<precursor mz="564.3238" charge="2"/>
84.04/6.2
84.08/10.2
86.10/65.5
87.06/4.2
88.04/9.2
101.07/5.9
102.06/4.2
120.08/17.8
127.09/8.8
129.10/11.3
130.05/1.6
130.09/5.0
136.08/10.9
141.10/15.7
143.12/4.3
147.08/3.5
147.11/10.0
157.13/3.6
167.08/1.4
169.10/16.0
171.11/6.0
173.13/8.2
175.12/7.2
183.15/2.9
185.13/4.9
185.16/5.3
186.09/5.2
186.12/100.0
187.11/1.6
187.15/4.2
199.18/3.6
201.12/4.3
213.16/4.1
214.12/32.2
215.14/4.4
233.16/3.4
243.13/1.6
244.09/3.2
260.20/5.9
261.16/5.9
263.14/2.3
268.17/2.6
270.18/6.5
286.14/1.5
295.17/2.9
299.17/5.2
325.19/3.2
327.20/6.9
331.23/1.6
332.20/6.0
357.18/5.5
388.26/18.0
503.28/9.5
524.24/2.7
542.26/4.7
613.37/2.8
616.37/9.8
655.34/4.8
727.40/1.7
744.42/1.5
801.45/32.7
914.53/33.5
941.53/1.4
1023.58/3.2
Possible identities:
1. NVLGQLDGALK	0.99
Mods: none; Theoretical neutral mass: 1126.6346 Da; Intensity explained: 73%; Neutral mass: 1126.633 Da
Identified fragments: [(84.04, "immonium Q-NH3"), (84.08, "immonium K-NH3"), (86.10, "immonium L/I"), (87.06, "a1"), (88.04, "immonium D"), (101.07, "immonium Q"), (129.10, "y1-H2O"), (130.09, "y1-NH3"), (143.12, "int LG-CO"), (147.11, "y1"), (157.13, "int AL-CO"), (171.11, "int LG"), (185.13, "int AL"), (185.16, "int VL-CO"), (186.09, "int GQ"), (186.12, "a2"), (213.16, "int VL"), (214.12, "b2"), (244.09, "int DGA"), (260.20, "y2"), (270.18, "int VLG"), (286.14, "int LDG"), (299.17, "int LGQ"), (327.20, "b3"), (331.23, "y3"), (357.18, "int QLD"), (388.26, "y4"), (503.28, "y5"), (616.37, "y6"), (727.40, "y7-NH3"), (744.42, "y7"), (801.45, "y8"), (914.53, "y9")]

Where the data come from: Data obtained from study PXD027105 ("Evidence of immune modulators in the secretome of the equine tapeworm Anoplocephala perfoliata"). Experimental condition: organism: Anoplocephala perfoliata; material: excretory-secretory products (culture supernatant of adult worms); medium: supplemented DMEM; time: 5 h in vitro maintenance. Digest: trypsin. Instrument used: Q Exactive HF.